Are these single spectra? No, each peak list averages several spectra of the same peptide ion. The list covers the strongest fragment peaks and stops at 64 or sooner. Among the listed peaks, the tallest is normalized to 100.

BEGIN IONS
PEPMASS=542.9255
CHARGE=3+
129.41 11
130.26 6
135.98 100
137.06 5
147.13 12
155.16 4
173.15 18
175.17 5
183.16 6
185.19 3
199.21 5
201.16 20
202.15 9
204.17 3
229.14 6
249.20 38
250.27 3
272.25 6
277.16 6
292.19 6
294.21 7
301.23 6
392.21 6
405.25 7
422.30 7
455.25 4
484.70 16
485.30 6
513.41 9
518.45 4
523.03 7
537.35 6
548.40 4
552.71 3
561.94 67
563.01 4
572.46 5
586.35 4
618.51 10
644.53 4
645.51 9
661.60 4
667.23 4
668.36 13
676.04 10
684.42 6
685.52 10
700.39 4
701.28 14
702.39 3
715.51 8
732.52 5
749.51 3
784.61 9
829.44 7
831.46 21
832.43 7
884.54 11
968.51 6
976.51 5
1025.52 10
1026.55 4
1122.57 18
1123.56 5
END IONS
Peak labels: 135.98 = imm. Y | 147.13 = y1 | 249.20 = a2 | 294.21 = y2 | 392.21 = b3 | 405.25 = y3-NH3 | 422.30 = y3 | 484.70 = y7++ | 513.41 = y8++ | 537.35 = y4 | 561.94 = y9++ | 618.51 = y10++ | 668.36 = y5 | 676.04 = y11++ | 831.46 = y6 | 832.43 = y6 13C | 968.51 = y7 | 1025.52 = y8 | 1026.55 = y8 13C | 1122.57 = y9 | 1123.56 = y9 13C
Best match: YLDLPGHYMDQFK
Estimated confidence: 0.99
Matched intensity: 58%
Stretches of unproven order: Y1-L2

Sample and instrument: The sample material stems from Zea mays. The experiment used HCD for fragmentation. MS2 resolution: low (0.5 m/z tolerance).